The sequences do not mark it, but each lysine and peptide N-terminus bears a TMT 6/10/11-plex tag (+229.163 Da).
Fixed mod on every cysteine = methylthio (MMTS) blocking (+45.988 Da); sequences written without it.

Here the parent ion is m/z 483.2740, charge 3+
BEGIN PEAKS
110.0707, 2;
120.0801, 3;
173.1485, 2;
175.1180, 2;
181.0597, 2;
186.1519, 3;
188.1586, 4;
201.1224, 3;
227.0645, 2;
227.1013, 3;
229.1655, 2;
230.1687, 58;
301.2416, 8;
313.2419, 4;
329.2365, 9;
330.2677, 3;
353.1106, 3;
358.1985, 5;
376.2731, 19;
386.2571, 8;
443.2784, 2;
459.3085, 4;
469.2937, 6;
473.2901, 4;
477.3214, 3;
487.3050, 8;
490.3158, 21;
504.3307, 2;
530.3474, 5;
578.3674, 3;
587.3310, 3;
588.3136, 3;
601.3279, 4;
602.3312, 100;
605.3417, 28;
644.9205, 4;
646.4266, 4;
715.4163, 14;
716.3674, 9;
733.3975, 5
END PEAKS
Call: VGTDIQDNK
P(correct): 99%
Molecular formula: C56[13C]8H108N14[15N]2O21; Error: -5.7 ppm; Explained intensity: 83%; Cleavages seen: 8 of 8; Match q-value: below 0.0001; Measured neutral mass: 1446.800 Da; Stretches of unproven order: none
Marked peaks:
y1 376.2731
y2 490.3158
y3 605.3417
y4 733.3975
b1 329.2365
b2 386.2571
b3 487.3050
b4 602.3312
b5 715.4163
y2-NH3 473.2901
y3-H2O 587.3310
y3-NH3 588.3136
y4-NH3 716.3674
y4-H2O²⁺ 358.1985
b3-H2O 469.2937
a1 301.2416
a3 459.3085
tag ion 230.1687

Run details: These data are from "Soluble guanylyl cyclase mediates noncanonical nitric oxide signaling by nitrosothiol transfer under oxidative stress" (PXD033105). Species listed for the study: Mus musculus and Rattus norvegicus. The protein sample was treated with trypsin for digestion. Data acquired on Q Exactive HF.